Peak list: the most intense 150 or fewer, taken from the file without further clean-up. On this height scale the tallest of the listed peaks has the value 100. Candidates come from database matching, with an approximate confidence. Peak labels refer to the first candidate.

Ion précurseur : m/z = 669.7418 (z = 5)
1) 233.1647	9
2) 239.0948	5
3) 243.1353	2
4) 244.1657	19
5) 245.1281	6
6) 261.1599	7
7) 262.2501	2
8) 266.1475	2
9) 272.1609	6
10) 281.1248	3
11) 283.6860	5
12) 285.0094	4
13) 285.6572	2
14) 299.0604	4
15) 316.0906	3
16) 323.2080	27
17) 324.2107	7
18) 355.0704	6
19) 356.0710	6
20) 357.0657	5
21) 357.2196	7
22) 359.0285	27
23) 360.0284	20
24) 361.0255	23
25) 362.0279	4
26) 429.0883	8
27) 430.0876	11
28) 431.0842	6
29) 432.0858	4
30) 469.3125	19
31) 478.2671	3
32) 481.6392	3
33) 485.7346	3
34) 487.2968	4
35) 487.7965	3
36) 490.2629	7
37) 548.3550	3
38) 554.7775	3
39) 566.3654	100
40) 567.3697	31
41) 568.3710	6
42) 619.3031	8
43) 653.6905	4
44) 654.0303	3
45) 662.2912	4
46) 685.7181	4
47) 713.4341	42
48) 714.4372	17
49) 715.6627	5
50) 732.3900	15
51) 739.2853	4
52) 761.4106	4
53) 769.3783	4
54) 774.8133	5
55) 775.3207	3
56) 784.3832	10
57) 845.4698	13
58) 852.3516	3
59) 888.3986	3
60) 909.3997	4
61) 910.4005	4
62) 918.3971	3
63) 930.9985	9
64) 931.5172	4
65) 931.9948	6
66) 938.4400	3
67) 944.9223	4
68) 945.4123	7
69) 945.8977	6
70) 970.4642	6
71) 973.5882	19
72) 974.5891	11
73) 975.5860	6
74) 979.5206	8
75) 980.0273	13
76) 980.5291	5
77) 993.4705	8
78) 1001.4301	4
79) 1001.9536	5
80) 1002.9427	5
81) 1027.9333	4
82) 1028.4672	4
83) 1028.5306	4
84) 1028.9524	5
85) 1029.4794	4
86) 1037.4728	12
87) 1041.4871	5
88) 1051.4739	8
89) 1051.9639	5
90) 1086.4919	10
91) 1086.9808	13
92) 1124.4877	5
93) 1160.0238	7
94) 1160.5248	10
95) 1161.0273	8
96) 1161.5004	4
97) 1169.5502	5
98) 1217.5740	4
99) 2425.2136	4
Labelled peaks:
ion	m/z
y2	244.1657
b3	272.1609
y5^2	283.6860
int PPK	323.2080
int PPK isotope	324.2107
y6^2	357.2196
y4	469.3125
y8^2	487.2968
y8^2 isotope	487.7965
y5	566.3654
y5 isotope	567.3697
y5 2nd isotope	568.3710
y6	713.4341
y6 isotope	714.4372
y17^2	930.9985
y8	973.5882
y8 isotope	974.5891
y8 2nd isotope	975.5860
y18^2	979.5206
y18^2 isotope	980.0273
y18^2 2nd isotope	980.5291
Likeliest peptide: TVAPSTC(cam)SKPTC(cam)PPPELLGGPSVFIFPPKPK, carrying a calcium ion in place of two protons (+37.947 Da) at an undetermined site - weak
Measured neutral mass: 3343.673 Da

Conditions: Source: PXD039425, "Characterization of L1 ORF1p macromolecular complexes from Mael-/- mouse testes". The sample comes from Mus musculus. The protein sample was treated with trypsin for digestion. Acquisition: HCD on Q Exactive.